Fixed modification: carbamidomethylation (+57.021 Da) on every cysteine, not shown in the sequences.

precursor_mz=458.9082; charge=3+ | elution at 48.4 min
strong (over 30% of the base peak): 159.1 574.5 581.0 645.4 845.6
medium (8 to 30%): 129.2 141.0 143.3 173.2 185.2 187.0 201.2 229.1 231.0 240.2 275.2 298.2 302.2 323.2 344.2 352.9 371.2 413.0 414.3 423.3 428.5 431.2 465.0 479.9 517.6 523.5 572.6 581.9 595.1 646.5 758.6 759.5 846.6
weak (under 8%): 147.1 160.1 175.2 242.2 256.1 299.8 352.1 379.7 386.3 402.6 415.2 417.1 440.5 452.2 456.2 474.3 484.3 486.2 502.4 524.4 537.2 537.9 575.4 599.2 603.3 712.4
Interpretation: DADDLSIAGIEKK - 0.99
Mods: none; Theoretical neutral mass: 1373.7038 Da; Intensity explained: 50%; Measured neutral mass: 1373.703 Da; Order not fixed by the main ion series: D1-A2, I10-E11
Ion assignments: 147.1 y1, 159.1 a2, 187.0 b2, 275.2 y2, 302.2 b3, 323.2 y6(2+), 386.3 y3-H2O, 417.1 b4, 423.3 y8(2+), 479.9 y9(2+), 517.6 y4, 574.5 y5, 575.4 y5+i, 595.1 y11(2+), 599.2 b6-H2O, 645.4 y6, 646.5 y6+i, 712.4 b7-H2O, 758.6 y7, 759.5 y7+i, 845.6 y8, 846.6 y8+i

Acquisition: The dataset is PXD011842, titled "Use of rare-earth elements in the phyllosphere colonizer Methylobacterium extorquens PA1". This sample is of Methylorubrum extorquens PA1 origin. Sample conditions: strain: PA1; material: bacterial cells. Enzyme used for proteolysis: trypsin. Recorded with HCD fragmentation (instrument: Orbitrap Fusion). Fragments were measured at unit resolution, so match them within 0.5 m/z.